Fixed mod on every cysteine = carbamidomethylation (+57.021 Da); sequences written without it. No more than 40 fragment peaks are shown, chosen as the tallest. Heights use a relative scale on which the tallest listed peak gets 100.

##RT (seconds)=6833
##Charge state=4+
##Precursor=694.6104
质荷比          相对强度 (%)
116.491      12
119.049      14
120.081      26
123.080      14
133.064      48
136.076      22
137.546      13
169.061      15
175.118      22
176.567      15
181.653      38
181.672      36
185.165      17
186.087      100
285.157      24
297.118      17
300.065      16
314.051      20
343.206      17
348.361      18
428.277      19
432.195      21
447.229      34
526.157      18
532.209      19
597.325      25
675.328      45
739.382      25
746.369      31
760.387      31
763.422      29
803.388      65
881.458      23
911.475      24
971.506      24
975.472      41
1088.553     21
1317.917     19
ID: ANVPASLVEYVIM(+15.99)GQVLTAGAGQM(+15.99)PAR (90%)
Mods: oxidation on M13 and oxidation on M24
Formula: C120H199N33O38S2
Monoisotopic mass: 2774.4095 Da
Intensity explained: 49%
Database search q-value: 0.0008
Protein: Probable acetyl-CoA acetyltransferase (fadA4, P9WG69)
Order not shown by the fragments: A1-N2, P4-V16, T18-A19, G22-M24, P25-A26
Ion assignments: 175.118 (y1), 343.206 (y3), 675.328 (y6), 746.369 (y7), 803.388 (y8), 975.472 (y10), 1088.553 (y11), 186.087 (b2), 285.157 (b3), 739.382 (y8-CH4SO), 911.475 (y10-CH4SO), 169.061 (b2-NH3), 432.195 (int. M(+15.99)GQV), 597.325 (int. PASLVE), 136.076 (imm Y)

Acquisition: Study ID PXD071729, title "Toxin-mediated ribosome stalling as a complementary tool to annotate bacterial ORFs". Source organism: Mycobacterium tuberculosis H37Rv. Proteins were proteolysed with trypsin. What were the spectra measured on? Orbitrap Eclipse.